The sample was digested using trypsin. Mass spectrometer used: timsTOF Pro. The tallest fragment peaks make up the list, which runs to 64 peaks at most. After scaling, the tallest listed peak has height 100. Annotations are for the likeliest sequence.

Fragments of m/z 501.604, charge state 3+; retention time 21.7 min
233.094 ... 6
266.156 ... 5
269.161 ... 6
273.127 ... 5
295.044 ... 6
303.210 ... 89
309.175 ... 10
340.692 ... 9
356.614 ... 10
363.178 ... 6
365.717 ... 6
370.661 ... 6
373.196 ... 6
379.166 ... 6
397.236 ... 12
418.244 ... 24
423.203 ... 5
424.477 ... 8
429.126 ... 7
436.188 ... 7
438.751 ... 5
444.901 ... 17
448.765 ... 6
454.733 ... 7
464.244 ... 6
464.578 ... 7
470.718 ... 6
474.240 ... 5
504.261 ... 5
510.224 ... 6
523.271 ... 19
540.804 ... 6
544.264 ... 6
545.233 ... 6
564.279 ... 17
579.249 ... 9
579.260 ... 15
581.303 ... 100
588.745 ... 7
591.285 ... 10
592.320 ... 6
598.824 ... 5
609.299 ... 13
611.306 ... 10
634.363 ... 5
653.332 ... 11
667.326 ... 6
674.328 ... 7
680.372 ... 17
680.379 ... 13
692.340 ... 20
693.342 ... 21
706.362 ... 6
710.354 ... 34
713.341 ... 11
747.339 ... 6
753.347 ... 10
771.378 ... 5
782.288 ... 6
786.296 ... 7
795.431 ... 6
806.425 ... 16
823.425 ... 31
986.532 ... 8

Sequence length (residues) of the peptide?
Its length is 13 residues.

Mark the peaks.
303.21	y2 +KR
418.24	y3 +D
581.30	y4 +Y
680.37	y5 +V
340.69	y5^2
397.24	y6^2 +L
540.80	y9^2 +VST
444.90	y11^3 +HD
423.20	b4
609.30	b6 +VS
710.35	b7 +T
823.43	b8 +L
564.28	y4-NH3
438.75	y7-H2O^2
504.26	b5-H2O
591.29	b6-H2O
692.34	b7-H2O
795.43	a8

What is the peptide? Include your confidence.
1) LGHDVSTLVYDKR (confidence 0.99)